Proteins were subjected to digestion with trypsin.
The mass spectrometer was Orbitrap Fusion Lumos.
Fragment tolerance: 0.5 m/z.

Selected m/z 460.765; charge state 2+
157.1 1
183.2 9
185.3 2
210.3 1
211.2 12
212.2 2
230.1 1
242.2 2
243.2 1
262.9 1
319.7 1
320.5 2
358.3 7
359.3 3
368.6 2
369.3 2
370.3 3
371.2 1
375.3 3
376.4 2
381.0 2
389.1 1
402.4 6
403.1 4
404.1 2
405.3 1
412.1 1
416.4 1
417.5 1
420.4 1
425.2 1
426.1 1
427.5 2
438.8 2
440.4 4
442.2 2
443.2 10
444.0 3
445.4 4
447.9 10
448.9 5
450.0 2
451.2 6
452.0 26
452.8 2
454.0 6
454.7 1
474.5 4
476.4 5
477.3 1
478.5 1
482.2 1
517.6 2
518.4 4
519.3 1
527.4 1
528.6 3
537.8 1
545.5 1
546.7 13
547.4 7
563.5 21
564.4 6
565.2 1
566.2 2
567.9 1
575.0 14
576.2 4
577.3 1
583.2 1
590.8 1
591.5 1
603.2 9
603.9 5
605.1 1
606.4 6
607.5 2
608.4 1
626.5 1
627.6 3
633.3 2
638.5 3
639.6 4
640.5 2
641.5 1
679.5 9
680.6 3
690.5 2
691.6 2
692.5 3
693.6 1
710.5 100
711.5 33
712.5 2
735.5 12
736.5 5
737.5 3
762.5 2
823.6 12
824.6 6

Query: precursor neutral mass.
Multiplying (m/z − 1.00728) by 2 gives a neutral mass of 919.515 Da.

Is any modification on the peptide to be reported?
The answer is no.

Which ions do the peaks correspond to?
a_2 183.2, b_2 211.2, y_3 375.3, b_4 445.4, precursor-H2O++ 452.0, y_4 476.4, y_4 13C 477.3, a_5 518.4, y_5 563.5, y_5 13C 564.4, y_6-H2O 692.5, y_6-H2O 13C 693.6, y_6 710.5, y_6 13C 711.5, y_7 823.6, y_7 13C 824.6

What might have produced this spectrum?
PLFSTISR, probable

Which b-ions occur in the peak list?
b2 and b4.